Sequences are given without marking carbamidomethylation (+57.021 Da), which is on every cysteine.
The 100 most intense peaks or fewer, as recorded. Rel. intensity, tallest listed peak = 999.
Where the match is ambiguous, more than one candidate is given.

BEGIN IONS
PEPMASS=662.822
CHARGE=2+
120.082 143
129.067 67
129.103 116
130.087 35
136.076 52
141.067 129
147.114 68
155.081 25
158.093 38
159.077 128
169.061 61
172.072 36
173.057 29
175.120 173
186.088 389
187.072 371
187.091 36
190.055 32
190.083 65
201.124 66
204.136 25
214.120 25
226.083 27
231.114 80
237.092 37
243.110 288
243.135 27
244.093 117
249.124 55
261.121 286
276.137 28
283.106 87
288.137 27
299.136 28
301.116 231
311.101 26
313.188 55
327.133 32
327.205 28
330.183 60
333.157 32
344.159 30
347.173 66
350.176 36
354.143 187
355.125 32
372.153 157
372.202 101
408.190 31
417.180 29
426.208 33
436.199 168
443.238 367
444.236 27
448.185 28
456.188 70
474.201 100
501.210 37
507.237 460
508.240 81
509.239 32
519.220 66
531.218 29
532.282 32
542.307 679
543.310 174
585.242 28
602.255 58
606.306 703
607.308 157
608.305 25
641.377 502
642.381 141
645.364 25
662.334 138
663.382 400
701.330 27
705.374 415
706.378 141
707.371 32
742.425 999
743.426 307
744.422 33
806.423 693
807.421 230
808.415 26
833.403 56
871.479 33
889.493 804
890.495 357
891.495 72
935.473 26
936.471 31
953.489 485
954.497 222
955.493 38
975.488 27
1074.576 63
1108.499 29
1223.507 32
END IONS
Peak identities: 175.120 y1; 436.199 y3; 507.237 y4; 606.306 y5; 705.374 y6; 806.423 y7; 953.489 y8; 187.072 b2; 244.093 b3; 372.153 b4; 519.220 b5; 158.093 y1-NH3; 372.202 y3-CH4SO; 443.238 y4-CH4SO; 542.307 y5-CH4SO; 641.377 y6-CH4SO; 742.425 y7-CH4SO; 889.493 y8-CH4SO; 935.473 y8-H2O; 936.471 y8-NH3; 1074.576 y10-CH4SO; 169.061 b2-H2O; 226.083 b3-H2O; 354.143 b4-H2O; 355.125 b4-NH3; 501.210 b5-H2O; 602.255 b6-H2O; 701.330 b7-H2O; 159.077 a2; 344.159 a4; 301.116 int. DGQ; 333.157 int. GQF; 448.185 int. DGQF; 120.082 imm(F); 508.240 y4 iso1; 509.239 y4 iso2; 543.310 y5-CH4SO iso1; 607.308 y5 iso1; 642.381 y6-CH4SO iso1; 706.378 y6 iso1; 743.426 y7-CH4SO iso1; 807.421 y7 iso1; 890.495 y8-CH4SO iso1; 891.495 y8-CH4SO iso2; 954.497 y8 iso1; 955.493 y8 iso2
Possible sequences:
#1 ADGQFTVVANM(ox)R, 99%
Elemental formula: C55H89N17O19S
Calculated monoisotopic mass: 1323.6241 Da
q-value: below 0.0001
Stretches of unproven order: A1-D2, N10-M11

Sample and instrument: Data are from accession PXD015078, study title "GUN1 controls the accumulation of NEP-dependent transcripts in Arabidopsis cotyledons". The sample was sourced from Arabidopsis thaliana. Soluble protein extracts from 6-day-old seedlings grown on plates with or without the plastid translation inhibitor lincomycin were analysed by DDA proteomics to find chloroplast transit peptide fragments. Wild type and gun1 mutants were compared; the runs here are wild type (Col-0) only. Sample conditions: strain: Col-0; genotype: wild type; material: seedlings (cotyledons); treatment: none (no lincomycin); time: 6 days after sowing; extract: soluble protein fraction. Protease for the digest: trypsin. The instrument was Q Exactive.